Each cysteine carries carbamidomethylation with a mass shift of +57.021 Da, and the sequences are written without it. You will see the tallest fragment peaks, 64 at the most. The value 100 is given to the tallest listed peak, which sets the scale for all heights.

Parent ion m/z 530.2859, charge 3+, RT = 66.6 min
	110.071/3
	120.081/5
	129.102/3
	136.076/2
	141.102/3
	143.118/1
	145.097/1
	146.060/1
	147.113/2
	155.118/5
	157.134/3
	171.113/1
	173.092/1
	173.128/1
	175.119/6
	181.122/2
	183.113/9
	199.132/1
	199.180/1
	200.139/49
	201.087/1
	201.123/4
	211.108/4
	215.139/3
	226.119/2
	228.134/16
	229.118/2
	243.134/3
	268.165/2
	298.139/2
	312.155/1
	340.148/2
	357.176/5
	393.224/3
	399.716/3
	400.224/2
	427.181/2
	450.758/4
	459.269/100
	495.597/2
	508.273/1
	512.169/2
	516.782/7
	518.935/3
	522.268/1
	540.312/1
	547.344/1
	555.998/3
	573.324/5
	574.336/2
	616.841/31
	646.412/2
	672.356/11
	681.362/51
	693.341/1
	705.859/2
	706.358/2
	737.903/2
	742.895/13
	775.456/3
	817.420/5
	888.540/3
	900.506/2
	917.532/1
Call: NLESIDPQFTIRR
Probability: 0.99
Monoisotopic mass: 1587.8369 Da; Precursor error: -0.6 ppm; Explained intensity: 78%; Measured neutral mass: 1587.836 Da; Residues the ladder does not order: P7-R12
Peak assignments: 120.081 -> immonium F, 173.128 -> internal SI-CO, 175.119 -> y1, 183.113 -> internal SI-H2O, 200.139 -> a2, 201.123 -> internal SI, 211.108 -> b2-NH3, 215.139 -> internal TI, 226.119 -> internal PQ, 228.134 -> b2, 229.118 -> internal ID, 243.134 -> internal LE, 340.148 -> b3-NH3, 357.176 -> b3, 427.181 -> b4-NH3, 450.758 -> y7-NH3++, 459.269 -> y7++, 508.273 -> y8-NH3++, 516.782 -> y8++, 573.324 -> y9++, 616.841 -> y10++, 672.356 -> y11-H2O++, 681.362 -> y11++, 737.903 -> y12++, 900.506 -> y7-NH3, 917.532 -> y7

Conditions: Organism(s): Homo sapiens. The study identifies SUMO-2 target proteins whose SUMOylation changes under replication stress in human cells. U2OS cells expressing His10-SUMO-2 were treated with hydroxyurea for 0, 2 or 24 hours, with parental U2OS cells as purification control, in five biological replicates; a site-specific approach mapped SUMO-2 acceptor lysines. Experimental condition: strain: U2OS; treatment: hydroxyurea; time: 24 h; extract: His10-SUMO-2 conjugate purification (denaturing). Proteolysis was carried out with trypsin. Fragmented by HCD.